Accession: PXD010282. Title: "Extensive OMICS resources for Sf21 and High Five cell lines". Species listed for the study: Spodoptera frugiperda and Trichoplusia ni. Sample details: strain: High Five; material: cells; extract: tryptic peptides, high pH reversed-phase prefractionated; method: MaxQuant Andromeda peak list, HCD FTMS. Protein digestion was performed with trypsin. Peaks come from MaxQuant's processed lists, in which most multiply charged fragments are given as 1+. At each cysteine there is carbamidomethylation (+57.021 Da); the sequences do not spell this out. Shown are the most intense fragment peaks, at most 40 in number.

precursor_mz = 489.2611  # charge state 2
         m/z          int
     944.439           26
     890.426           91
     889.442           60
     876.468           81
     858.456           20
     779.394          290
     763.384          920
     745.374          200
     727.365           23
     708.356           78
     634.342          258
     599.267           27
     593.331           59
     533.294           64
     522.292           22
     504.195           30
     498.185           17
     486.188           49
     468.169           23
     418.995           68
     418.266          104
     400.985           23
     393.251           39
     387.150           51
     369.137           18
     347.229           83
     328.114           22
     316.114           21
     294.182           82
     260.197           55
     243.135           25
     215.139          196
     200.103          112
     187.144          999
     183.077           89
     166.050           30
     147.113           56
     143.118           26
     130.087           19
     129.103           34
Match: TLETDASLK (99%)
Formula: C41H72N10O17; Calculated monoisotopic mass: 976.5077 Da; Mass error: -0.0 ppm; Cleavages seen: 8 of 8; Source protein: Nuclear autoantigenic sperm protein (LOC113494711, A0A7E5VL75); Organism: Trichoplusia ni; Order not fixed by the main ion series: none
Fragment ions: 147.11 is y1, 260.20 is y2, 347.23 is y3, 418.27 is y4, 533.29 is y5, 634.34 is y6, 763.38 is y7, 876.47 is y8, 215.14 is b2, 129.10 is y1-H2O, 130.09 is y1-NH3, 745.37 is y7-H2O, 858.46 is y8-H2O, 187.14 is a2, 243.14 is int(LE)